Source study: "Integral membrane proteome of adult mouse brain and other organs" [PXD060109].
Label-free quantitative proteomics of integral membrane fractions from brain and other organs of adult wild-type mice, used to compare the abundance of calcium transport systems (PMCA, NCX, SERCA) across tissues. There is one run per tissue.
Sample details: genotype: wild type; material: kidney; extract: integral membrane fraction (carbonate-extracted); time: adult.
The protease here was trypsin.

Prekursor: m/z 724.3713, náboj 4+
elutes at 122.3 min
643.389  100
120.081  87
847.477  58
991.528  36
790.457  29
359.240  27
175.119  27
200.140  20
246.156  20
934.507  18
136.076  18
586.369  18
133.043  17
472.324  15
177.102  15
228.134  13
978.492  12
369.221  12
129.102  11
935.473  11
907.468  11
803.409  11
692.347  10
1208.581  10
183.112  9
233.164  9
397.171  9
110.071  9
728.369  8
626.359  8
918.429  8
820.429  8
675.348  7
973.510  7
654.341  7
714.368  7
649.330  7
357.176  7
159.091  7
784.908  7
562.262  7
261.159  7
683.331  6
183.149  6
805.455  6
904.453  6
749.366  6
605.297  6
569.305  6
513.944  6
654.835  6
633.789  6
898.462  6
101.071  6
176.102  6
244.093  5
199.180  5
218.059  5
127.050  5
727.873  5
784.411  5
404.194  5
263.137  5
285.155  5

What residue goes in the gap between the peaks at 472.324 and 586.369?
Observed 114.045, residue mass 114.043, matched to asparagine (N).

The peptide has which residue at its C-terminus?
Arginine (R)

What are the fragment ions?
* 175.119 = y1
* 246.156 = y2
* 359.240 = y3
* 472.324 = y4
* 586.369 = y5
* 643.389 = y6
* 790.457 = y7
* 847.477 = y8
* 934.507 = y9
* 991.528 = y10
* 1208.581 = y12
* 692.347 = y19^3
* 228.134 = b2
* 820.429 = b7
* 683.331 = b18^3
* 907.468 = b25^3
* 626.359 = y6-NH3
* 973.510 = y10-H2O
* 562.262 = b5-NH3
* 675.348 = b6-NH3
* 803.409 = b7-NH3
* 918.429 = b8-NH3
* 605.297 = b10-NH3^2
* 654.341 = b11-H2O^2
* 654.835 = b11-NH3^2
* 727.873 = b12-H2O^2
* 728.369 = b12-NH3^2
* 784.411 = b13-H2O^2
* 784.908 = b13-NH3^2
* 101.071 = a1
* 200.140 = a2
* 218.059 = internal GC(+57.02)
* 233.164 = internal FI-CO
* 244.093 = internal QD
* 261.159 = internal FI
* 263.137 = internal YV
* 285.155 = internal GNL
* 357.176 = internal LQD
* 110.071 = imm. H
* 120.081 = imm. F
* 133.043 = imm. C(cam)
* 136.076 = imm. Y

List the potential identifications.
QVVDHLQDKYVFITGC(+57.02)GSGFGNLLAR 99%

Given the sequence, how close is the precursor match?
We calculate m/z 724.3709, so the error is +0.6 ppm.

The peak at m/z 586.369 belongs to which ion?
m/z 586.369 represents y5, namely the last 5 residues (NLLAR), charge 1+.

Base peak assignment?
m/z 643.389 is identified as y6, representing the last 6 residues (GNLLAR), charge 1+.

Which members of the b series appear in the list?
b2, b7, b18 and b25.